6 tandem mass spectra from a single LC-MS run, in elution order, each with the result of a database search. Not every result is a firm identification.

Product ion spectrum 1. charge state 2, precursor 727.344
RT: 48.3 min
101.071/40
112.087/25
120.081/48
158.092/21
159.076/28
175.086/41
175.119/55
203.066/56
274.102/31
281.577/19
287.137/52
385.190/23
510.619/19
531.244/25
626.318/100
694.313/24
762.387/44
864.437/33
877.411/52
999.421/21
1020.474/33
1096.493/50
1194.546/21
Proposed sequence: SDAFRDTVQW(ox)GR
Conf.: moderate, 75%
Close rivals: n/a
Fragment ions: 101.071: imm. Q, 112.087: imm. R-NH3, 120.081: imm. F, 158.092: y1-NH3, 175.119: y1, 203.066: b2, 274.102: b3, 626.318: y10^2, 762.387: y6, 877.411: y7, 1020.474: b9

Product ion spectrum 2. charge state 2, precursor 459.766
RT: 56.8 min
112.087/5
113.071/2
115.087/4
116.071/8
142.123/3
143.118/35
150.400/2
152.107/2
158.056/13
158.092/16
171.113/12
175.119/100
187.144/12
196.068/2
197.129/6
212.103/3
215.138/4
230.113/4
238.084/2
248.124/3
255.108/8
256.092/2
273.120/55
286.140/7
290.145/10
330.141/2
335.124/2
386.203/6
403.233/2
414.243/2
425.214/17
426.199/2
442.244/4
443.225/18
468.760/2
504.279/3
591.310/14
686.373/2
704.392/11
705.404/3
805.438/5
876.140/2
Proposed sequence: LTLSTIDR
Conf.: very high, 99%
Close rivals: n/a
Elemental formula: C39H71N11O14 | Specificity: one end was not made by the enzyme | Stretches of unproven order: none
Fragment ions: 112.087: imm. R-NH3, 158.092: y1-NH3, 175.119: y1, 187.144: a2, 197.129: b2-H2O, 215.138: b2, 273.120: y2-NH3, 290.145: y2, 386.203: y3-NH3, 403.233: y3, 504.279: y4, 591.310: y5, 686.373: y6-H2O, 704.392: y6, 805.438: y7

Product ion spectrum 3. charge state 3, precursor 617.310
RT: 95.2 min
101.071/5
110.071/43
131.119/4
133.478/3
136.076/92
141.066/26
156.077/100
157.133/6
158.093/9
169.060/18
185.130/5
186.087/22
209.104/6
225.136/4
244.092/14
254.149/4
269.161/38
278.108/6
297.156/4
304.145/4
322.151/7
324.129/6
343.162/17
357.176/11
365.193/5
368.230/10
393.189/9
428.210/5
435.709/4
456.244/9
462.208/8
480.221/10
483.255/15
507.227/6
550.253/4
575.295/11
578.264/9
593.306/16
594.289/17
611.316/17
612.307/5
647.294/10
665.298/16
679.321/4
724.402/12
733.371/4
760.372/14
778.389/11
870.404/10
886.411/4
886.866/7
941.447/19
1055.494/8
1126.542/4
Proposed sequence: ANPSHASLYNALQDVLH
Conf.: very high, 99%
Close rivals: n/a
Elemental formula: C81H124N24O26 | Specificity: one end was not made by the enzyme | Stretches of unproven order: A1-N2, P3-H5
Fragment ions: 101.071: imm. Q, 110.071: imm. H, 136.076: imm. Y, 156.077: y1, 157.133: int AL-CO, 158.093: a2, 169.060: b2-NH3, 185.130: int AL, 186.087: b2, 209.104: int HA, 244.092: int QD, 269.161: y2, 297.156: y5-H2O^2, 322.151: int PSH, 343.162: int QDV, 357.176: int LQD, 368.230: y3, 393.189: int PSHA, 456.244: int LQDV, 480.221: int PSHAS, 483.255: y4, 507.227: b5, 578.264: b6, 593.306: y10^2, 594.289: y5-NH3, 611.316: y5, 647.294: b7-H2O, 665.298: b7, 724.402: y6, 760.372: b8-H2O, 778.389: b8, 941.447: b9, 1055.494: b10, 1126.542: b11

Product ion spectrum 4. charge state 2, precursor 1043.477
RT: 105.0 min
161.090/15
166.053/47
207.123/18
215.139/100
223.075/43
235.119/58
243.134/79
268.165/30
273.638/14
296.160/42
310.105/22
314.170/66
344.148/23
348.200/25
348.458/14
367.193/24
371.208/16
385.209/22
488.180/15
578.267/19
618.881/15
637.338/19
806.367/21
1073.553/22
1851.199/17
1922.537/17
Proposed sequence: ELAAIDDVEPHLMVDGASGM(ox)
Conf.: high, 90%
Close rivals: n/a
Elemental formula: C87H140N22O33S2 | Specificity: one end was not made by the enzyme | Stretches of unproven order: E1-L2, I5-A17
Fragment ions: 166.053: y1, 207.123: int PH-CO, 215.139: a2, 223.075: y2, 235.119: int PH, 243.134: b2, 296.160: b3-H2O, 310.105: y3, 314.170: b3, 344.148: int IDD, 348.200: int PHL, 385.209: b4

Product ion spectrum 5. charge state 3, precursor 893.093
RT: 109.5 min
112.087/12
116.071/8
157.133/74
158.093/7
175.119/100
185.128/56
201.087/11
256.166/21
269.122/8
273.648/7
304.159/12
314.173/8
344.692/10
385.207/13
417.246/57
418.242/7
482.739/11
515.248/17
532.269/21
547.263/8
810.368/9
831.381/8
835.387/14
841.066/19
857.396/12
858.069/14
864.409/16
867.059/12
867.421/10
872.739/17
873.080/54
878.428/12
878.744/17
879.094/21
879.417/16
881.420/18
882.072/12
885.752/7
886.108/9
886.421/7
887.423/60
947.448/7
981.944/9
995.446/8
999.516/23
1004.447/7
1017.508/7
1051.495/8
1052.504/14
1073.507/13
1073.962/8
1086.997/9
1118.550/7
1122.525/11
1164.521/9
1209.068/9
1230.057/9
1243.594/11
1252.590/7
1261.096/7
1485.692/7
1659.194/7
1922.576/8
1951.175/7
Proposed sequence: ALAELTERDYATVEEFERDLER with a sodium ion in place of a proton (+21.982 Da); the site is not settled
Conf.: low, 40%
Close rivals: n/a
Fragment ions: 112.087: imm. R-NH3, 157.133: a2, 158.093: y1-NH3, 175.119: y1, 185.128: b2, 256.166: b3, 304.159: y2, 344.692: y5^2, 417.246: y3, 482.739: y7^2, 515.248: y4-NH3, 532.269: y4, 547.263: y8^2, 857.396: b15^2, 886.421: y14^2, 887.423: precursor-NH3^3, 947.448: y7-NH3, 995.446: b17^2, 1004.447: b9-NH3, 1073.507: b18^2, 1122.525: b19-NH3^2, 1243.594: b21-NH3^2

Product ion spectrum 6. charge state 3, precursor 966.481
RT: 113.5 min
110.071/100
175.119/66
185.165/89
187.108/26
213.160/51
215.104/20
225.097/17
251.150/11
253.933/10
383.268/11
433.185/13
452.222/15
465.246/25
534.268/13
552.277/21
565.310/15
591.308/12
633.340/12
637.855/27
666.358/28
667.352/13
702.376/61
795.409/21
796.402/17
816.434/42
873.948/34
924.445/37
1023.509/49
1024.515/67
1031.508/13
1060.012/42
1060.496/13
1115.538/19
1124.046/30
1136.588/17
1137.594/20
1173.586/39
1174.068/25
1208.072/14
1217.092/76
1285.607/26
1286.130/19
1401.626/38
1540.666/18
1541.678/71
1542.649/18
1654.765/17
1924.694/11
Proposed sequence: DVLHSVQGEADDLDEARELTLSTIDR
Conf.: high, 90%
Close rivals: n/a
Elemental formula: C120H197N35O48 | Specificity: one end was not made by the enzyme | Stretches of unproven order: D1-V2, E9-D11, L13-D14, A16-L21, S22-D25
Fragment ions: 110.071: imm. H, 175.119: y1, 185.165: int VL-CO, 187.108: a2, 213.160: int VL, 215.104: b2, 225.097: int HS, 251.150: int LH, 452.222: int HSVQ, 465.246: b4, 534.268: b5-H2O, 552.277: b5, 591.308: y5, 633.340: b6-H2O, 637.855: y11^2, 702.376: y12^2, 816.434: y14^2, 873.948: y15^2, 1031.508: y18^2, 1060.012: y19^2, 1115.538: y20-NH3^2, 1124.046: y20^2, 1173.586: y21^2, 1208.072: y22-H2O^2, 1217.092: y22^2, 1285.607: y23^2

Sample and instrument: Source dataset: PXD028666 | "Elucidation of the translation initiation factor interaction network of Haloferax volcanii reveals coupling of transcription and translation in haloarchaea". Source organism: Haloferax volcanii. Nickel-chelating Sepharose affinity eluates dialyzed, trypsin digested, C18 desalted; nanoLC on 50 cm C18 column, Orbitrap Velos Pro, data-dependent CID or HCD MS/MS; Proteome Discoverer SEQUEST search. Sample conditions: material: cytoplasmic extract, nickel affinity eluate; extract: His6-tag co-affinity isolation, tryptic digest. Cleavage enzyme: trypsin. Mass spectrometer LTQ Orbitrap Velos, fragmentation HCD.